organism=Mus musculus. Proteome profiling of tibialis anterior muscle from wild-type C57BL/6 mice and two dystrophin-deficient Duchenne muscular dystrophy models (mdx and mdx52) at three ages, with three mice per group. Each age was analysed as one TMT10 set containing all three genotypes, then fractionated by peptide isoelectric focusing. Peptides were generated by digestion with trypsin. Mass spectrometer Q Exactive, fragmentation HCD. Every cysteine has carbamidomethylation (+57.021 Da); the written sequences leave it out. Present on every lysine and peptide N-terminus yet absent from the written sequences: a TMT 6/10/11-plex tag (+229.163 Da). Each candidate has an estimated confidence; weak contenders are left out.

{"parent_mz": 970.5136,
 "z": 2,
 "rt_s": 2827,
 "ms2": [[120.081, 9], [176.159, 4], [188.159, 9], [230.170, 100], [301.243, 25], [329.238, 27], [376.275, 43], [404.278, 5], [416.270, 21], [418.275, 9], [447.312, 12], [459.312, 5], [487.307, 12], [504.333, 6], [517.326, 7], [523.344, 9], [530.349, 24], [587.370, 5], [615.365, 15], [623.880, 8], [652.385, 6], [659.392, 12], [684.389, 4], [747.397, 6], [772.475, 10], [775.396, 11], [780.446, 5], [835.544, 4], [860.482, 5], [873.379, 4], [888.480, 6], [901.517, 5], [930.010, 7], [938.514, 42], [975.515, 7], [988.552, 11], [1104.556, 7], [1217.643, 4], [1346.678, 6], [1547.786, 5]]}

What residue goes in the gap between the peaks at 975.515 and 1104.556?
The gap amounts to 129.041; the matching residue is glutamate (E) at residue mass 129.043.

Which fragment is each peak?
230.170 [intact tag] | 301.243 [a1] | 329.238 [b1] | 376.275 [y1] | 416.270 [b2] | 447.312 [y2] | 459.312 [a3] | 487.307 [b3] | 530.349 [y3-CH4SO] | 587.370 [a4] | 615.365 [b4] | 659.392 [y4-CH4SO] | 747.397 [a5] | 772.475 [y5-CH4SO] | 775.396 [b5] | 860.482 [a6] | 888.480 [b6] | 901.517 [y6-CH4SO] | 938.514 [precursor-CH4SO²⁺] | 975.515 [b7] | 988.552 [y7-CH4SO] | 1104.556 [b8] | 1217.643 [b9] | 1346.678 [b10] | 1547.786 [y12-CH4SO]

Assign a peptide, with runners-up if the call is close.
#1 VSAQCLSEIEM[+15.9949]AK (prob. 99%)

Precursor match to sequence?
theoretical_mz=970.5153; error=-1.7 ppm.

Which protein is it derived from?
Flotillin-1 (Flot1, O08917), residues 199 to 211; it is shared, with other genes numbering 1.